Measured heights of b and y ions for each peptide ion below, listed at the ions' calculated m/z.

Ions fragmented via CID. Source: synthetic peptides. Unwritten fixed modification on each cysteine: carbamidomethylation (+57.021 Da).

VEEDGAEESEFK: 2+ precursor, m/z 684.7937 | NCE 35
    {229.118, 27.00} b2
    {294.181, 15.00} y2
    {358.161, 9.00} b3
    {384.674, 2.00} y6++
    {420.193, 1.00} y7++
    {423.224, 6.00} y3
    {448.703, 2.00} y8++
    {473.188, 16.00} b4
    {506.217, 2.00} y9++
    {510.256, 30.00} y4
    {530.209, 5.00} b5
    {570.738, 14.00} y10++
    {601.246, 17.00} b6
    {635.260, 17.00} y11++
    {639.298, 32.01} y5
    {730.289, 10.00} b7
    {768.341, 47.00} y6
    {839.378, 16.00} y7
    {859.332, 13.00} b8
    {896.400, 45.00} y8
    {946.364, 5.00} b9
    {1011.427, 47.00} y9
    {1075.406, 10.00} b10
    {1140.469, 100.00} y10
    {1222.475, 8.00} b11
    {1269.512, 4.00} y11

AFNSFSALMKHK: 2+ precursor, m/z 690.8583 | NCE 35
    {219.113, 7.89} b2
    {284.172, 31.57} y2
    {333.156, 7.89} b3
    {412.267, 18.42} y3
    {420.188, 13.16} b4
    {481.268, 5.26} y8++
    {524.784, 7.89} y9++
    {543.307, 36.84} y4
    {549.276, 13.16} b10++
    {567.256, 7.89} b5
    {581.805, 47.36} y10++
    {617.805, 13.16} b11++
    {654.288, 7.89} b6
    {655.340, 26.32} y11++
    {656.391, 39.48} y5
    {725.325, 5.26} b7
    {727.428, 36.84} y6
    {814.460, 100.00} y7
    {838.409, 18.42} b8
    {961.529, 44.73} y8
    {969.450, 18.42} b9
    {1048.561, 36.84} y9
    {1097.545, 13.16} b10
    {1162.604, 26.32} y10
    {1234.604, 5.26} b11

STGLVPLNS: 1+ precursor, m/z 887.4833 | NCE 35
    {430.230, 100.00} y4
    {458.261, 5.00} b5
    {529.298, 5.00} y5
    {555.314, 1.00} b6
    {642.382, 2.00} y6
    {668.398, 6.00} b7
    {699.404, 4.00} y7
    {782.441, 31.01} b8
    {800.451, 3.00} y8

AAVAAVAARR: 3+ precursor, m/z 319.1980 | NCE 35
    {143.081, 13.00} b2
    {242.150, 6.00} b3
    {286.685, 2.00} y5++
    {357.722, 54.00} y7++
    {407.256, 100.00} y8++
    {442.775, 18.99} y9++

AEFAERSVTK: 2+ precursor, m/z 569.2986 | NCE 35
    {201.087, 9.00} b2
    {248.160, 12.00} y2
    {347.229, 4.00} y3
    {348.155, 9.00} b3
    {396.188, 15.00} b7++
    {434.261, 11.00} y4
    {469.259, 100.00} y8++
    {496.246, 4.00} b9++
    {533.780, 18.01} y9++
    {548.235, 7.00} b5
    {590.362, 20.00} y5
    {704.336, 5.00} b6
    {719.405, 12.00} y6
    {790.442, 15.00} y7
    {791.368, 14.00} b7
    {890.437, 35.01} b8
    {937.510, 18.99} y8
    {991.484, 32.01} b9

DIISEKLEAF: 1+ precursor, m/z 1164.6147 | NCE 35
    {342.202, 2.00} b3
    {429.234, 3.00} b4
    {558.277, 9.00} b5
    {607.345, 12.00} y5
    {686.372, 10.00} b6
    {736.388, 6.00} y6
    {799.456, 60.01} b7
    {823.420, 15.00} y7
    {928.499, 93.99} b8
    {936.504, 5.00} y8
    {999.536, 100.00} b9
    {1049.588, 10.00} y9

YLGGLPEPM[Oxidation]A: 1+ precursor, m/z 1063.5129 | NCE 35
    {334.176, 42.99} b3
    {391.198, 2.00} b4
    {504.282, 9.00} b5
    {560.238, 100.00} y5
    {601.334, 2.00} b6
    {673.323, 5.00} y6
    {730.377, 47.00} b7
    {787.365, 13.00} y8
    {974.465, 10.00} b9

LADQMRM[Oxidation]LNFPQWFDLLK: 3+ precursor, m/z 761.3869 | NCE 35
    {260.197, 2.00} y2
    {300.155, 2.00} b3
    {373.281, 3.00} y3
    {428.214, 1.00} b4
    {431.699, 2.00} b7++
    {475.261, 2.00} y7++
    {488.308, 11.00} y4
    {523.787, 58.01} y8++
    {545.263, 24.00} b9++
    {559.254, 4.00} b5
    {597.321, 21.00} y9++
    {618.797, 66.99} b10++
    {635.376, 11.00} y5
    {654.343, 3.00} y10++
    {667.323, 6.00} b11++
    {710.885, 4.00} y11++
    {715.356, 5.00} b6
    {731.352, 10.00} b12++
    {784.403, 2.00} y12++
    {821.456, 22.00} y6
    {824.392, 7.00} b13++
    {862.391, 18.01} b7
    {897.926, 6.00} b14++
    {927.973, 11.00} y14++
    {949.514, 10.00} y7
    {955.440, 3.00} b15++
    {975.475, 7.00} b8
    {992.003, 10.00} y15++
    {1011.982, 4.00} b16++
    {1046.567, 100.00} y8
    {1049.516, 31.01} y16++
    {1068.524, 10.00} b17++
    {1085.035, 6.00} y17++
    {1089.518, 14.00} b9
    {1193.635, 11.00} y9
    {1236.586, 33.01} b10
    {1307.678, 5.00} y10

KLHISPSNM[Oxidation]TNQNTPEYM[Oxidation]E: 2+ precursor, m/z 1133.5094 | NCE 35
    {379.245, 2.00} b3
    {458.159, 15.00} y3
    {492.329, 14.00} b4
    {579.361, 17.00} b5
    {587.202, 2.00} y4
    {620.311, 22.00} b11++
    {676.414, 2.00} b6
    {684.255, 100.00} y5
    {741.362, 2.00} b13++
    {763.446, 3.00} b7
    {785.302, 22.00} y6
    {791.886, 4.00} b14++
    {840.412, 3.00} b15++
    {877.489, 8.00} b8
    {899.345, 9.00} y7
    {904.933, 23.00} b16++
    {986.465, 58.01} b17++
    {1012.920, 3.00} y17++
    {1024.524, 6.00} b9
    {1027.404, 7.00} y8
    {1059.983, 48.00} b18++
    {1069.462, 50.00} y18++
    {1125.572, 2.00} b10
    {1239.615, 15.00} b11
    {1242.494, 3.00} y10
    {1367.674, 17.00} b12
    {1389.530, 3.00} y11
    {1481.717, 23.00} b13
    {1503.573, 4.00} y12
    {1582.764, 89.99} b14
    {1687.657, 24.00} y14
    {1774.689, 20.00} y15
    {1808.860, 7.00} b16
    {1887.774, 3.00} y16
    {1971.923, 2.00} b17

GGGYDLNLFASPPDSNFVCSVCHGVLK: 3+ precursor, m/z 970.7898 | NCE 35
    {563.246, 3.00} b6
    {677.289, 1.00} b7
    {713.376, 2.00} y6
    {753.863, 3.00} y13++
    {790.373, 6.00} b8
    {859.903, 2.00} y15++
    {899.477, 5.00} y8
    {908.429, 100.00} y16++
    {937.441, 5.00} b9
    {951.945, 52.00} y17++
    {987.464, 28.00} y18++
    {1008.479, 5.00} b10
    {1059.507, 4.00} y9
    {1060.998, 75.98} y19++
    {1095.510, 9.00} b11
    {1117.540, 18.99} y20++
    {1174.562, 22.00} y21++
    {1231.104, 7.00} y22++
    {1248.041, 1.00} b23++
    {1288.617, 5.00} y23++
    {1289.616, 1.00} b13
    {1382.628, 2.00} b26++
    {1506.719, 1.00} y13

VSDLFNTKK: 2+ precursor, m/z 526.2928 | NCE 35
    {187.108, 23.00} b2
    {245.653, 1.00} y4++
    {275.208, 4.00} y2
    {302.135, 40.99} b3
    {319.187, 1.00} y5++
    {375.729, 8.00} y6++
    {376.255, 9.00} y3
    {415.219, 7.00} b4
    {433.243, 97.02} y7++
    {453.240, 5.00} b8++
    {476.759, 5.00} y8++
    {490.298, 24.00} y4
    {562.287, 5.00} b5
    {637.367, 56.01} y5
    {676.330, 3.00} b6
    {750.451, 37.01} y6
    {777.378, 4.00} b7
    {865.478, 100.00} y7
    {905.473, 6.00} b8
    {952.510, 1.00} y8